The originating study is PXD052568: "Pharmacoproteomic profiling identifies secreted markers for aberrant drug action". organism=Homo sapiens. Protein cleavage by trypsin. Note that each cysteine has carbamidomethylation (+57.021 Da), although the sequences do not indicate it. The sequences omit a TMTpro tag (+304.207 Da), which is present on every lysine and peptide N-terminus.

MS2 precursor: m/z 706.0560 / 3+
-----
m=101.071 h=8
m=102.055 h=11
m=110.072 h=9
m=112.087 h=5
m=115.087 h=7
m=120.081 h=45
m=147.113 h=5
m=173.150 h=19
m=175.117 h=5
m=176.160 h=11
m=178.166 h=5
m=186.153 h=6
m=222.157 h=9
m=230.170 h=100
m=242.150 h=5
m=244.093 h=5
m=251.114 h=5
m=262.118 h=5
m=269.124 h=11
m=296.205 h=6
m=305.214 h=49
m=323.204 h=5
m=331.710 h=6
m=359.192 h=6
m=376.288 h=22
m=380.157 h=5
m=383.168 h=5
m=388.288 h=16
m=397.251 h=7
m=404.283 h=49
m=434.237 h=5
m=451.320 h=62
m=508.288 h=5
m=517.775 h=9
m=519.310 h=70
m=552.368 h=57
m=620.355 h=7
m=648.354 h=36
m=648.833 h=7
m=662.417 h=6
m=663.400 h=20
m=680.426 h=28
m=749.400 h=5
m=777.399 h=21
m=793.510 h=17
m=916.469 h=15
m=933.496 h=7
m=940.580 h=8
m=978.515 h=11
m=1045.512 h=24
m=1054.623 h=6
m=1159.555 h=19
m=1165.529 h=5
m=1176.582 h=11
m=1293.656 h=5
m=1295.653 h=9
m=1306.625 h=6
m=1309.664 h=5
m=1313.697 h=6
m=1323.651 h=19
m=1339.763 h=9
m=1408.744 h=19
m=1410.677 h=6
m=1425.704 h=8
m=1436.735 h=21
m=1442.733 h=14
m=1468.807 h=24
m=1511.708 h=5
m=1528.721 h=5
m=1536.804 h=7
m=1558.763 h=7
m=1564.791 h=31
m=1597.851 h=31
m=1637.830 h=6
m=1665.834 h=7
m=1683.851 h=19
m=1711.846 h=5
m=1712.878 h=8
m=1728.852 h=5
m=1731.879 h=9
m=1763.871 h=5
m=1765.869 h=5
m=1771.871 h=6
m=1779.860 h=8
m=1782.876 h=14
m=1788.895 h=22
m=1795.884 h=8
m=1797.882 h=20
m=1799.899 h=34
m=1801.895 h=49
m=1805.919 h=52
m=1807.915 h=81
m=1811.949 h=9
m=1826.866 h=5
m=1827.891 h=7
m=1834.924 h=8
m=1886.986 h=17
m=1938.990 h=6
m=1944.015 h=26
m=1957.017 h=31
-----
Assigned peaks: 451.320 [y1 +K], 552.368 [y2 +T], 680.426 [y3 +Q], 793.510 [y4 +L], 940.580 [y5 +F], 1054.623 [y6 +N], 1339.763 [y8 +RE], 1468.807 [y9 +E], 1597.851 [y10 +E], 1712.878 [y11 +D], 404.283 [b1 +V], 519.310 [b2 +D], 648.354 [b3 +E], 777.399 [b4 +E], 933.496 [b5 +R], 1176.582 [b7 +EN], 1323.651 [b8 +F], 1436.735 [b9 +L], 1564.791 [b10 +Q], 1665.834 [b11 +T], 662.417 [y3-H2O], 663.400 [y3-NH3], 331.710 [y3-H2O 2+], 916.469 [b5-NH3], 1045.512 [b6-NH3], 1159.555 [b7-NH3], 1306.625 [b8-NH3], 376.288 [a1], 620.355 [a3], 749.400 [a4], 1295.653 [a8], 1408.744 [a9], 1536.804 [a10], 242.150 [internal-LQ], 244.093 [internal-EN], 262.118 [internal-NF], 101.071 [immonium Q], 102.055 [immonium E], 112.087 [immonium R-NH3], 120.081 [immonium F], 305.214 [intact tag]
Peptide: VDEERENFLQTK
How sure: 99%
Chemical formula: C80[13C]14H152N20[15N]4O30
Theoretical neutral mass: 2115.1457 Da
Precursor mass error: +0.2 ppm
Backbone bonds with an ion: 11 of 11
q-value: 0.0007
From protein: Large ribosomal subunit protein uL1m (MRPL1, Q9BYD6)
Measured neutral mass: 2115.146 Da
Residues whose order the peaks leave open: none